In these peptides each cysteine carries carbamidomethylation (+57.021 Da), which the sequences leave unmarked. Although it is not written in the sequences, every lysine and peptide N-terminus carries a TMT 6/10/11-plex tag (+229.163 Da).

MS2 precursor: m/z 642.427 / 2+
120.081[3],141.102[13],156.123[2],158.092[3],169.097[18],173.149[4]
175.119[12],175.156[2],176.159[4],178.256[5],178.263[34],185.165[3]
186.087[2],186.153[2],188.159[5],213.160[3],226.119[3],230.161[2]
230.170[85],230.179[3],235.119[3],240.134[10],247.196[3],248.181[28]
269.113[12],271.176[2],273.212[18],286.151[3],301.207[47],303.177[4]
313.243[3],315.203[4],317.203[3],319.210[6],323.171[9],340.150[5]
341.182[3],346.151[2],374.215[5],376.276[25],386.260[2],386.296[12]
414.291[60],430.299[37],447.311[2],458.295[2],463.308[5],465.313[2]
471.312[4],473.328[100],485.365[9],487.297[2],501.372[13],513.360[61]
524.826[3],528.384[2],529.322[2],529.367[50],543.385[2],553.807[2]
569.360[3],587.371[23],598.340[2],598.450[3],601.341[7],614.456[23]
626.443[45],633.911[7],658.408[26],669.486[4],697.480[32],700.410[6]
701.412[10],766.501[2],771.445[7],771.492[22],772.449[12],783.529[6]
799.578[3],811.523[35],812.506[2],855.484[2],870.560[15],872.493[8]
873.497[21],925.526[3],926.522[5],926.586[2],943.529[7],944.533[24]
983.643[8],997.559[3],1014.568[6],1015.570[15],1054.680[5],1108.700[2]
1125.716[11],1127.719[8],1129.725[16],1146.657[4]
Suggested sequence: ALVLANPK
Match confidence: very strong, 99%
Mods: only the fixed ones
Molecular formula: C54[13C]8H108N12[15N]2O14
Calculated mass: 1282.8379 Da
Neutral mass: 1282.839 Da
Explained peaks: 158.092 = int AN-28, 185.165 = int LV-28, 186.087 = int AN, 213.160 = int LV, 230.170 = intact tag, 273.212 = a1, 301.207 = b1, 376.276 = y1, 386.296 = a2, 414.291 = b2, 473.328 = y2, 485.365 = a3, 513.360 = b3, 569.360 = y3-18, 587.371 = y3, 598.450 = a4, 626.443 = b4, 633.911 = p-17^2, 658.408 = y4, 669.486 = a5, 697.480 = b5, 771.492 = y5, 783.529 = a6, 811.523 = b6, 870.560 = y6, 983.643 = y7

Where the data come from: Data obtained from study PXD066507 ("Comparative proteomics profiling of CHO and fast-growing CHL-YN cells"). This sample is of Cricetulus griseus origin. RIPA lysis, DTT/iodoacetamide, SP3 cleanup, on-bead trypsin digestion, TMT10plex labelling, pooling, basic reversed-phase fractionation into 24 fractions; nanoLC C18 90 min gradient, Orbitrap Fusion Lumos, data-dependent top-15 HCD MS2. Protein cleavage by trypsin. Acquisition: HCD on Orbitrap Fusion Lumos.